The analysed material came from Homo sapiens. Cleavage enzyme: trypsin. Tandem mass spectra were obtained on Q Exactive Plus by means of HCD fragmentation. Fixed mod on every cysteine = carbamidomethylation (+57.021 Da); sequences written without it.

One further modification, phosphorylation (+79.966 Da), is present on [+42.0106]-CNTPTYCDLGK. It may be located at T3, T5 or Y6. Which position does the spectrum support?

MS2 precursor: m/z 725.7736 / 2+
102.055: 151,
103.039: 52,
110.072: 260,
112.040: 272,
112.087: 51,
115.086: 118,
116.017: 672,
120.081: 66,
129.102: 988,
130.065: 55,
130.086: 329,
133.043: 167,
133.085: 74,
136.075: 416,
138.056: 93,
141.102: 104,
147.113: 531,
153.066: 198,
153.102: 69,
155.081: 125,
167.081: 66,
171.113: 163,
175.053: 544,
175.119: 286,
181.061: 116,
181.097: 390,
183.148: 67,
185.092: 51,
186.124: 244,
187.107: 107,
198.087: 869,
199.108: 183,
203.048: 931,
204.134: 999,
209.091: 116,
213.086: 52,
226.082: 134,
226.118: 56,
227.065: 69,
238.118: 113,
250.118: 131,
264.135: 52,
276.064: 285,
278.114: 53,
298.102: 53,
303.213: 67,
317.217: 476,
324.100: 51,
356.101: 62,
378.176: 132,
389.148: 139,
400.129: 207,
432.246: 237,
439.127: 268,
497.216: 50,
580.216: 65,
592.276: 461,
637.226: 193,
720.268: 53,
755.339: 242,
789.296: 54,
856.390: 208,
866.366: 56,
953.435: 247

Assigned site T3: [+42.0106]-CNT[+79.9663]PTYCDLGK. A modification at T3 accounts for y7 at 856.390 and y8 at 953.435, whereas one at T5 does not. The signal assigned to y6 at 755.339, y7 at 856.390 and y8 at 953.435 is compatible with T3 and not with Y6.

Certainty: 99%
Peaks accounted for:
147.113 → y1 +K
204.134 → y2 +G
317.217 → y3 +L
432.246 → y4 +D
592.276 → y5 +C
755.339 → y6 +Y
378.176 → y6²⁺
856.390 → y7 +T
953.435 → y8 +P
203.048 → b1 +[+42.0106]-C
129.102 → y1-H2O
130.086 → y1-NH3
186.124 → y2-H2O
187.107 → y2-NH3
400.129 → b3-H3PO4
175.053 → a1
171.113 → internal-LG
181.097 → internal-PT-H2O
199.108 → internal-PT
276.064 → internal-CD
324.100 → internal-YC
389.148 → internal-CDL
439.127 → internal-YCD
637.226 → internal-PTYCD
133.043 → imm(C(cam))
136.075 → imm(Y)